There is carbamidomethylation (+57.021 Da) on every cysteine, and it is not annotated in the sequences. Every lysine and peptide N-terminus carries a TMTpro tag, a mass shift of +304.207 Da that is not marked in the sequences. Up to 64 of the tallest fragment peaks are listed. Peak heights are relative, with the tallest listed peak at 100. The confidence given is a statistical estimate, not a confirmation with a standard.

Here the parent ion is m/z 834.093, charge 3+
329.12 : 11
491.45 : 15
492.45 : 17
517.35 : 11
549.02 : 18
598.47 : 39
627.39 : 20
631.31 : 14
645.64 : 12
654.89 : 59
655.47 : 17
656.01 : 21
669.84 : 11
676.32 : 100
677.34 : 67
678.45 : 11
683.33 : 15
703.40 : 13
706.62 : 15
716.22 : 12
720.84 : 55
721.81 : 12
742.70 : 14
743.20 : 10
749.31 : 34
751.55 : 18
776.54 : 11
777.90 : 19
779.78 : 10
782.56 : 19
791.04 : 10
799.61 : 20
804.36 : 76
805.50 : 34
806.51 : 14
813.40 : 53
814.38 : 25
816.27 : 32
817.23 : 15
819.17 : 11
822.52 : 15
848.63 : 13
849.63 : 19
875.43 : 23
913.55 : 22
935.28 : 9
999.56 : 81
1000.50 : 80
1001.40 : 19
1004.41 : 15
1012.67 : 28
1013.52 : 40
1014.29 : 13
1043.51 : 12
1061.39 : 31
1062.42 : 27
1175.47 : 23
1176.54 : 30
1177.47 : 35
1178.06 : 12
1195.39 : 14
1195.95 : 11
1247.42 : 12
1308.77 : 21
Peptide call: FFDVWPVLMGEAQPYSGPR
Match confidence: very strong
Mods: only the fixed ones; Explained intensity: 43%; Cleavages seen: 9 of 18; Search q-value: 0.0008; Termini: one end was not made by the enzyme
Peaks accounted for:
y3 329.12
b7 2+ 598.47
b8 2+ 654.89
y6 676.32
b9 2+ 720.84
b10 2+ 749.31
y14 2+ 751.55
y7 804.36
y7 isotope 805.50
b4 or b11 2+ 813.40
y8 875.43
b5 999.56
y9 1004.41
b15 2+ or y10-H2O 1043.51
y10 1061.39
y11-NH3 1175.47
b8 1308.77

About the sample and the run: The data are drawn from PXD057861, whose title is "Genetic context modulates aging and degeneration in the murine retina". The sample was sourced from Mus musculus. Half retinas extracted in methanol:acetonitrile:water, protein pellets resolubilized, reduced, alkylated, trypsin digested, C18 cleaned, TMTpro 16-plex labelled with pooled carrier; nanoLC 180 min on Orbitrap Eclipse with FAIMS, SPS MS3 real-time search, positive mode. Sample conditions: material: retina; mixed conditions: nine mouse strains at 4, 12 and 18 months, both sexes, plus pooled carrier channel. Proteins were cut into peptides with trypsin. Instrument and fragmentation method: Orbitrap Eclipse, CID. Fragment tolerance: 0.5 m/z.